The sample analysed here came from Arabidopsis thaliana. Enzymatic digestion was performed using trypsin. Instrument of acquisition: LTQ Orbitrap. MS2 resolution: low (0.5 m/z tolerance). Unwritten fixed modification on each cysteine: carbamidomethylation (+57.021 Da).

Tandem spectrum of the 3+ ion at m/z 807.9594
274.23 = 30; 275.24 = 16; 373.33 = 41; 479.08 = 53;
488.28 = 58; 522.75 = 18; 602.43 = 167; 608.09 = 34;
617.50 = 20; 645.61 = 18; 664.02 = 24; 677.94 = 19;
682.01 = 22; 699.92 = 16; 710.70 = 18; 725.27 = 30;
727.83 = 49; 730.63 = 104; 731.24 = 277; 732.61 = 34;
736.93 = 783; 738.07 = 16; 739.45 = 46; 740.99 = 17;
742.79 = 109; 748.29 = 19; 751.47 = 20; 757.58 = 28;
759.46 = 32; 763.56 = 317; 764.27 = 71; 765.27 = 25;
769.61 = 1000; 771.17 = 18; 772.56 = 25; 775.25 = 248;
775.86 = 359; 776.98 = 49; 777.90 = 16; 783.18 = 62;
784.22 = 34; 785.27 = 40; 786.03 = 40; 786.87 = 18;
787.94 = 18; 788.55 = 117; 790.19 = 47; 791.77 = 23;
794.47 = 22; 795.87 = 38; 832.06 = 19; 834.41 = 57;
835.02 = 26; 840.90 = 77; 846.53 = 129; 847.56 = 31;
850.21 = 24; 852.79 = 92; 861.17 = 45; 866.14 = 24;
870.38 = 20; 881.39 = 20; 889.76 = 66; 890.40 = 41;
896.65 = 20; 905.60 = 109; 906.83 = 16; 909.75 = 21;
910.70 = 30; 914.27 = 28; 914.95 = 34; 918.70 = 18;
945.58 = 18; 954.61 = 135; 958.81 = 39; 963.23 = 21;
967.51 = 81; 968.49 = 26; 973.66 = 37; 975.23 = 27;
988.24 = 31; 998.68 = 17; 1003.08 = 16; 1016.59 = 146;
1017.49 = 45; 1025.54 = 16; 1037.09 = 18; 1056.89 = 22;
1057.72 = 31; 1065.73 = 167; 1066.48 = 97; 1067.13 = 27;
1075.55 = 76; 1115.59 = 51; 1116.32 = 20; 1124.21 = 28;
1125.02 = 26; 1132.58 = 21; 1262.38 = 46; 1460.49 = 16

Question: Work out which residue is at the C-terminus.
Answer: That is arginine (R).

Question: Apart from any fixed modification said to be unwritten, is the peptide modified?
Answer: Yes. Modification list: phosphorylation on S9 and phosphorylation on S11.

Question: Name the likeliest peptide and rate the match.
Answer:
- EYGFEEDKS[Phospho]DS[Phospho]EDENDVVR | confident

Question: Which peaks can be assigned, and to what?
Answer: {"y6": 731.24, "precursor-H3PO4³⁺": 775.25, "y5": 602.43, "y17²⁺": 1065.73, "y17-H3PO4²⁺ or b16-H2O²⁺": 1016.59, "y15-H2O²⁺": 954.61, "y7 or b13²⁺": 846.53, "b12²⁺": 788.55, "b18-H3PO4²⁺": 1075.55, "y13²⁺": 834.41, "y12-H3PO4²⁺": 727.83, "y3": 373.33, "y2": 274.23, "y11-H3PO4²⁺": 664.02, "b7": 870.38}